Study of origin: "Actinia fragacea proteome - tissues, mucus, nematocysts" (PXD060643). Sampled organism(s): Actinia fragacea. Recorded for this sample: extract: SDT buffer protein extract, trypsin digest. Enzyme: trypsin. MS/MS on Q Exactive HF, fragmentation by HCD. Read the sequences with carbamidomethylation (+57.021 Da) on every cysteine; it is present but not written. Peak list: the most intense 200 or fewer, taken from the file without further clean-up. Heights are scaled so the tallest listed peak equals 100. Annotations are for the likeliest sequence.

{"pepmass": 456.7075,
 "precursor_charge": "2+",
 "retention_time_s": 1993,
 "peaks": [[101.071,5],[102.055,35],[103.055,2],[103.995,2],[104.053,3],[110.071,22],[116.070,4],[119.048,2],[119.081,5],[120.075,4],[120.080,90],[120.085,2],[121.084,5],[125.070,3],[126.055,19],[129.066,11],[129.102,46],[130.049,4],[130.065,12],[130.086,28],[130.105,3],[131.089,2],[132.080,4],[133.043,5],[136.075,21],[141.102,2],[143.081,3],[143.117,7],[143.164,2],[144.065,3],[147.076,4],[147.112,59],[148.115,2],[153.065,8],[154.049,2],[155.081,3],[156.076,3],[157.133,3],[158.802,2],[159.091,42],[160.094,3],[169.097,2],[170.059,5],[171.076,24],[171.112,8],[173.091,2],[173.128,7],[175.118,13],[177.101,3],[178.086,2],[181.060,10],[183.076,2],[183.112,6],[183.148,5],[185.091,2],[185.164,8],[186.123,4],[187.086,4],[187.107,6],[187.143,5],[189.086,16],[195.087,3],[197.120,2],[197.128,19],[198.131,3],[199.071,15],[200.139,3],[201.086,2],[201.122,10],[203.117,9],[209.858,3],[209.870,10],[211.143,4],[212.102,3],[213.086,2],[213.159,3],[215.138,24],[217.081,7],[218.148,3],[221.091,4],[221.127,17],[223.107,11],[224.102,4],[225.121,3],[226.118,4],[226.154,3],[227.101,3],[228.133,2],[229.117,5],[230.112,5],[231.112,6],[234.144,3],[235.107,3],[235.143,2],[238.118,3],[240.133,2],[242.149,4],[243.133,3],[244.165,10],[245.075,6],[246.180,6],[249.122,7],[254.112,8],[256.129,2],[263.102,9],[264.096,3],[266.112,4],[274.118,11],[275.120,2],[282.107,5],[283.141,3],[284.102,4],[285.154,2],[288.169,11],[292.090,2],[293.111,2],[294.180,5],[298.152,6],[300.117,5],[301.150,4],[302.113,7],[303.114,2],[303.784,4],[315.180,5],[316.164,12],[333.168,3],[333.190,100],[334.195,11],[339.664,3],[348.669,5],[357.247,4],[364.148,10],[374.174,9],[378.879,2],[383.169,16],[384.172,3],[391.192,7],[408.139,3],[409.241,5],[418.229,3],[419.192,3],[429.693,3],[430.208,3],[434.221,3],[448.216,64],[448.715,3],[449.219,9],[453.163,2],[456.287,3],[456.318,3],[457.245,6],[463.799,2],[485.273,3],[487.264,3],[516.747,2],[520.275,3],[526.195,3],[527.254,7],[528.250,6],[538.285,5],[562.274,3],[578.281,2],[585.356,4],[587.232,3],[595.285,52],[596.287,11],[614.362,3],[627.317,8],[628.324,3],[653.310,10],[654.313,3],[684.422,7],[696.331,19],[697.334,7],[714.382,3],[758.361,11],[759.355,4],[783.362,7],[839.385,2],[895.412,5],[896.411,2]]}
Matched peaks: [(102.055, "a1"), (120.080, "imm F"), (121.084, "imm F iso1"), (129.102, "y1-18"), (130.086, "y1-17"), (131.089, "y1-17 iso1"), (147.112, "y1"), (148.115, "y1 iso1"), (159.091, "imm W"), (160.094, "imm W iso1"), (189.086, "a2"), (199.071, "b2-18"), (217.081, "b2"), (221.127, "internal-TF-28"), (231.112, "internal-TF-18"), (235.107, "internal-FD-28"), (249.122, "internal-TF"), (263.102, "internal-FD"), (274.118, "internal-DW-28"), (275.120, "internal-DW-28 iso1"), (300.117, "b3-18"), (302.113, "internal-DW"), (303.114, "internal-DW iso1"), (315.180, "y2-18"), (316.164, "y2-17"), (333.190, "y2"), (334.195, "y2 iso1"), (339.664, "y5-18^2+"), (348.669, "y5^2+"), (364.148, "internal-TFD"), (430.208, "y3-18"), (448.216, "y3"), (449.219, "y3 iso1"), (595.285, "y4"), (596.287, "y4 iso1"), (696.331, "y5"), (697.334, "y5 iso1"), (783.362, "y6")]
Peptide matches:
#1 ESTFDWK (confidence 99%)
Molecular formula: C42H57N9O14
Calculated monoisotopic mass: 911.4025 Da
Error: -2.2 ppm
Cleavages seen: 6 of 6
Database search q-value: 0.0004
From protein: Trichohyalin-like isoform X1 (LOC116302387, A0A6P8IMB6)
Location: 616-622
Neutral mass: 911.400 Da
Order not fixed by the main ion series: none